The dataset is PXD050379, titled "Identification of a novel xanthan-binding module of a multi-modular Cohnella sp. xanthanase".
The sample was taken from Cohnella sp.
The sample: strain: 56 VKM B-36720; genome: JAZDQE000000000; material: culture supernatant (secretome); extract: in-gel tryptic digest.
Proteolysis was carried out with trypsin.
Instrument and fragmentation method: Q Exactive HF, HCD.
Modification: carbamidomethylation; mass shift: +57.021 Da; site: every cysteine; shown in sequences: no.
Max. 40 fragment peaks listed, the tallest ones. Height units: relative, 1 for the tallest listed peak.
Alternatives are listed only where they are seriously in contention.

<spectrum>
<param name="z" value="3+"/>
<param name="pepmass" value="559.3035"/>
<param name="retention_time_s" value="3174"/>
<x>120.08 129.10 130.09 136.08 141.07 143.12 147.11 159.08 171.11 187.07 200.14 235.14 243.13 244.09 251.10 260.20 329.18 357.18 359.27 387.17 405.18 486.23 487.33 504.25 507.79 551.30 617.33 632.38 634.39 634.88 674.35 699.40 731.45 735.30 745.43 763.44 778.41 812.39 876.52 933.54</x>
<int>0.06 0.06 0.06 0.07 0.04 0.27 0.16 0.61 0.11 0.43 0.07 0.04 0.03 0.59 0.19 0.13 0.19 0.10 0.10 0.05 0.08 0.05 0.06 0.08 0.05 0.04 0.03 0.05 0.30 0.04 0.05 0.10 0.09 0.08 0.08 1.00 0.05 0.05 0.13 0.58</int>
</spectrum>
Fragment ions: [(147.11, "y1 +K"), (260.20, "y2 +L"), (359.27, "y3 +V"), (632.38, "y5 +IC"), (731.45, "y6 +V"), (634.88, "y11 2+"), (699.40, "y12 2+ +E"), (735.30, "b6"), (129.10, "y1-H2O"), (130.09, "y1-NH3"), (251.10, "a2"), (136.08, "immonium Y")]
Best match: DYEGRNPLVICVLK
ID confidence: secure
Elemental formula: C74H122N20O22S | Theoretical neutral mass: 1674.8763 Da | Mass error: +7.4 ppm | Explained intensity: 18% | Bond coverage: 8 of 13 | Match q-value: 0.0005 | Observed mass: 1674.889 Da